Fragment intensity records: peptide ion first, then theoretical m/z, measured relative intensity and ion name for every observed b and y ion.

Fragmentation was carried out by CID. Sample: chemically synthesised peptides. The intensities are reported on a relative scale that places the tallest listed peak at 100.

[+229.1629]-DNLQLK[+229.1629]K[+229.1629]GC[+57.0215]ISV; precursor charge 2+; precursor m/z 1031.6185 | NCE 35
345.197 12 b1
459.240 4 b2
478.233 1 y4
572.324 5 b3
585.866 4 b6(2+)
625.389 2 y7(2+)
681.931 2 y8(2+)
700.383 10 b4
745.960 7 y9(2+)
764.495 17 b7(2+)
793.006 16 b8(2+)
802.502 9 y10(2+)
813.467 9 b5
859.524 100 y11(2+)
873.021 23 b9(2+)
892.512 10 y6
929.563 25 b10(2+)
973.079 57 b11(2+)
1170.725 12 b6
1249.770 20 y7
1362.854 6 y8
1490.913 9 y9
1527.983 1 b7
1603.997 1 y10
1718.040 9 y11

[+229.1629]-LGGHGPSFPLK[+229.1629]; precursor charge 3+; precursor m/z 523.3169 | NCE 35
293.710 13 y3(2+)
297.682 5 b4(2+)
326.192 10 b5(2+)
343.254 3 b1
367.244 6 y4(2+)
374.719 5 b6(2+)
376.276 14 y1
400.276 4 b2
418.235 18 b7(2+)
457.297 3 b3
459.287 11 y6(2+)
487.797 7 y7(2+)
489.360 11 y2
491.769 13 b8(2+)
540.295 1 b9(2+)
586.413 100 y3
594.356 23 b4
596.837 3 b10(2+)
651.378 16 b5
733.481 10 y4
820.513 4 y5
917.566 1 y6
982.531 4 b8

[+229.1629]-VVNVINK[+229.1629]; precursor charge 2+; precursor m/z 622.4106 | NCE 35
329.239 62 b1
376.276 42 y1
428.307 47 b2
490.319 55 y2
542.350 53 b3
603.403 82 y3
641.418 52 b4
702.471 32 y4
754.502 35 b5
816.514 75 y5
868.545 17 b6
915.582 100 y6

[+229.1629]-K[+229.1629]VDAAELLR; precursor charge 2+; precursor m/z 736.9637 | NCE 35
401.287 27 y3
436.784 1 b4(2+)
472.302 4 b5(2+)
530.330 2 y4
536.824 33 b6(2+)
587.428 15 b1
593.366 23 b7(2+)
601.367 2 y5
649.908 16 b8(2+)
672.404 100 y6
686.497 12 b2
787.431 5 y7
801.523 84 b3
872.561 3 b4
886.499 11 y8
943.598 5 b5
1072.640 19 b6
1185.724 8 b7
1298.808 14 b8

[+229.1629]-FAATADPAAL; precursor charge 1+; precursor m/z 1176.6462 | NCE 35
377.239 2 b1
448.276 4 b2
519.313 4 b3
620.361 5 b4
691.398 6 b5
806.425 100 b6
903.477 1 b7
974.514 16 b8
1045.552 32 b9

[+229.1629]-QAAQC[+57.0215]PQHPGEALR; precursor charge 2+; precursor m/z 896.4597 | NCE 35
358.229 22 b1
359.240 14 y3
429.266 18 b2
488.283 2 y4
500.303 20 b3
545.304 4 y5
575.785 2 b8(2+)
582.783 6 y10(2+)
624.311 3 b9(2+)
628.362 34 b4
642.357 100 y6
646.812 1 y11(2+)
652.822 1 b10(2+)
717.343 11 b11(2+)
752.862 6 b12(2+)
779.416 21 y7
788.392 44 b5
809.404 7 b13(2+)
907.474 3 y8
1004.527 67 y9
1013.504 24 b7
1150.562 63 b8
1164.558 35 y10
1247.615 1 b9
1292.616 15 y11
1304.637 2 b10
1363.654 23 y12
1433.679 12 b11
1434.691 36 y13
1504.716 3 b12
1617.801 14 b13

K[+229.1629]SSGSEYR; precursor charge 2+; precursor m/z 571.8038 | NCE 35
175.119 5 y1
277.632 1 y4(2+)
338.182 82 y2
338.695 13 b5(2+)
445.297 4 b2
467.225 2 y3
484.748 1 b7(2+)
532.329 4 b3
554.257 21 y4
589.351 6 b4
676.383 6 b5
698.310 3 y6
785.342 1 y7
805.425 100 b6
968.489 12 b7

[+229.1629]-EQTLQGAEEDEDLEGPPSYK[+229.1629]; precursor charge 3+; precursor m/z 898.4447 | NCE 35
359.213 3 b1
362.216 2 y4(2+)
376.276 26 y1
410.742 28 y5(2+)
439.253 5 y6(2+)
487.271 4 b2
503.774 2 y7(2+)
539.339 8 y2
560.316 2 y8(2+)
588.319 7 b3
617.829 8 y9(2+)
626.371 5 y3
701.403 22 b4
723.424 9 y4
739.864 2 y11(2+)
804.386 3 y12(2+)
820.477 56 y5
829.462 26 b5
868.907 4 y13(2+)
877.498 100 y6
886.483 6 b6
932.936 2 y15(2+)
957.520 21 b7
1006.541 12 y7
1086.563 15 b8
1215.605 8 b9
1234.652 2 y9
1330.632 4 b10
1459.675 4 b11
1574.702 5 b12
1687.786 1 b13
1816.829 5 b14
1873.850 10 b15

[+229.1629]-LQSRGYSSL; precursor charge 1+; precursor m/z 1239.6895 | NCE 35
469.229 1 y4
471.313 42 b2
558.345 30 b3
682.352 11 y6
714.446 100 b4
769.384 32 y7
771.467 13 b5
897.442 15 y8
934.531 25 b6
1021.563 25 b7
1108.595 90 b8

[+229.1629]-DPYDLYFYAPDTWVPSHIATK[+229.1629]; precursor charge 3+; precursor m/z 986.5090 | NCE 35
345.197 6 b1
376.276 16 y1
399.755 4 y5(2+)
442.250 2 b2
443.271 2 y6(2+)
477.323 23 y2
491.798 23 y7(2+)
541.332 9 y8(2+)
548.361 63 y3
605.313 3 b3
634.372 4 y9(2+)
661.445 34 y4
684.896 21 y10(2+)
720.340 35 b4
742.409 3 y11(2+)
790.935 23 y12(2+)
798.503 20 y5
826.454 15 y13(2+)
833.424 26 b5
885.536 14 y6
907.986 13 y14(2+)
996.488 31 b6
1063.051 3 y16(2+)
1081.657 26 y8
1119.594 24 y17(2+)
1143.556 35 b7
1149.041 11 b17(2+)
1177.107 2 y18(2+)
1205.583 17 b18(2+)
1241.102 4 b19(2+)
1258.639 1 y19(2+)
1267.736 8 y9
1291.626 3 b20(2+)
1306.619 44 b8
1368.784 5 y10
1377.656 100 b9
1483.811 2 y11
1580.863 18 y12
1589.736 10 b11
1651.901 3 y13
1690.784 4 b12
1814.964 4 y14
1876.863 3 b13
1975.932 14 b14